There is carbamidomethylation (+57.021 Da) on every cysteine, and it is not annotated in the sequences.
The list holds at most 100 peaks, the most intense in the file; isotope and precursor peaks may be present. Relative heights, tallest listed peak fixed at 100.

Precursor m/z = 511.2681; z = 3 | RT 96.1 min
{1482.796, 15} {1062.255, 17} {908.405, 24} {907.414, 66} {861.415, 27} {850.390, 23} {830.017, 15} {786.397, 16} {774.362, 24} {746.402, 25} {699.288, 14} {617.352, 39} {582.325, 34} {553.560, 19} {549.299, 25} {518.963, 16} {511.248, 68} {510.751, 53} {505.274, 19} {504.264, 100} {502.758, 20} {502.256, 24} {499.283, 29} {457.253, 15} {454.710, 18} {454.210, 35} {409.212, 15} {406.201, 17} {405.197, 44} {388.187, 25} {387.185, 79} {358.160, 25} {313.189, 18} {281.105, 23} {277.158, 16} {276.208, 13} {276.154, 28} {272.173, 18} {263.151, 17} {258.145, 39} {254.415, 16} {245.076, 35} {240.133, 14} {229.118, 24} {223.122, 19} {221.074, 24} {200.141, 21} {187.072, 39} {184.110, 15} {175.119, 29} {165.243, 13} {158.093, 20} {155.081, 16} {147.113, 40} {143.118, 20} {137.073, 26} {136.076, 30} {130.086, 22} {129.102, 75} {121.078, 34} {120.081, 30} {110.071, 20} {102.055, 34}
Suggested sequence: AKLDATADELVEEK 99%
Modified residues: none; Formula: C65H110N16O26; Precursor error: +3.1 ppm; Intensity explained: 41%; Bonds covered: 9 of 13; Protein: Malate dehydrogenase (LOC112273839, A9TI25); Order taken from the database: A1-K2, L3-A5, T6-A7
Peaks accounted for:
y4: 504.264
y3-H2O: 387.185
y1-H2O: 129.102
y3: 405.197
y1: 147.113
y5: 617.352
y2-H2O: 258.145
Imm-E: 102.055
b6-H2O: 582.325
b5: 499.283
y2: 276.154
y7: 861.415
y3-H2O 13C: 388.187
y6: 746.402
int. DEL: 358.160
y1-NH3: 130.086
b2: 200.141
y3 13C: 406.201
b8: 786.397

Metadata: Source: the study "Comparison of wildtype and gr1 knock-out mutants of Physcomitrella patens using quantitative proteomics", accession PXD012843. Taxon: Physcomitrium patens. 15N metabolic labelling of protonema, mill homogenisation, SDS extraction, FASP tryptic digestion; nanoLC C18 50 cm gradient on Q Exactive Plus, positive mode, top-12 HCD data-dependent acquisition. Experimental condition: material: protonema; treatment: low light; mixed genotypes: wild type background (plastid roGFP2 sensor line) and gr1 knockout. The proteins had been digested by trypsin. The fragmentation method was HCD.